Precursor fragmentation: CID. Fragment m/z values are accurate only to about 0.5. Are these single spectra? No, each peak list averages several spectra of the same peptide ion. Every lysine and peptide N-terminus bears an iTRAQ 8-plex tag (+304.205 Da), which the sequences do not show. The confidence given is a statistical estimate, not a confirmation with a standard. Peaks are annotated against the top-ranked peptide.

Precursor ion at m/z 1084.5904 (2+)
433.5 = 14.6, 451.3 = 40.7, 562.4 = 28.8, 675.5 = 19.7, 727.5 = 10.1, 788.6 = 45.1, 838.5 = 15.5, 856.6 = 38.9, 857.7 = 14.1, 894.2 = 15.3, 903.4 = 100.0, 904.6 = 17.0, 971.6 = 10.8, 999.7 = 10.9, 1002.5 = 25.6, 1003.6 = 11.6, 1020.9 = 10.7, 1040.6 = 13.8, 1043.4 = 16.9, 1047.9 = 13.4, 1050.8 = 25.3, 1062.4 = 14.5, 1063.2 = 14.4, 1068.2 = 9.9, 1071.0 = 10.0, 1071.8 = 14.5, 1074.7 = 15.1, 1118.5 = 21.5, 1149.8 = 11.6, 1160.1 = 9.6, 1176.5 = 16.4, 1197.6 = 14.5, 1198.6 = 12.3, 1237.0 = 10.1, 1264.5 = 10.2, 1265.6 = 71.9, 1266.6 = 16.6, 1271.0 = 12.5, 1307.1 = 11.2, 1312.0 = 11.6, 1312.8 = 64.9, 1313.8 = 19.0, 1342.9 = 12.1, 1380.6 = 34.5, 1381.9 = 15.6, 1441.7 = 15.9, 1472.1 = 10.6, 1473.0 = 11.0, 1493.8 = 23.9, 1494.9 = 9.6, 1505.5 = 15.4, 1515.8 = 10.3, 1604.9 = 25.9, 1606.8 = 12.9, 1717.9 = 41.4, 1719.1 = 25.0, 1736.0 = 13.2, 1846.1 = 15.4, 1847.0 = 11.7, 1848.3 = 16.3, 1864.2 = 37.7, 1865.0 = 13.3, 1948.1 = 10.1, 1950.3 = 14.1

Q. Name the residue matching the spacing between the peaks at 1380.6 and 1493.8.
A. A residue mass of 113.1, that of leucine or isoleucine (L/I), matches the observed gap of 113.2.

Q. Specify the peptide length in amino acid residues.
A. 12 amino acid residues.

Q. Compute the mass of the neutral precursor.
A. 2167.166 Da [(m/z − 1.00728) × 2].

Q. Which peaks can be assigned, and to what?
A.
903.4 → b5
1265.6 → y7
1312.8 → b8
788.6 → b4
1717.9 → b11
451.3 → y1
856.6 → y4
1380.6 → y8
562.4 → b2
1604.9 → b10
1050.8 → b6
1719.1 → b11 M+1
1493.8 → y9
1118.5 → y6
675.5 → b3
1313.8 → b8 M+1
904.6 → b5 M+1
1266.6 → y7 M+1
1441.7 → b9
838.5 → y4-H2O
433.5 → b1 or y1-H2O
1197.6 → b7
857.7 → y4 M+1
1736.0 → y11
1606.8 → y10
1198.6 → b7 M+1
971.6 → y5
727.5 → y3
1494.9 → y9 M+1

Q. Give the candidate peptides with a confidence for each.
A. {"QELIDFFDEYIK": "near certain"}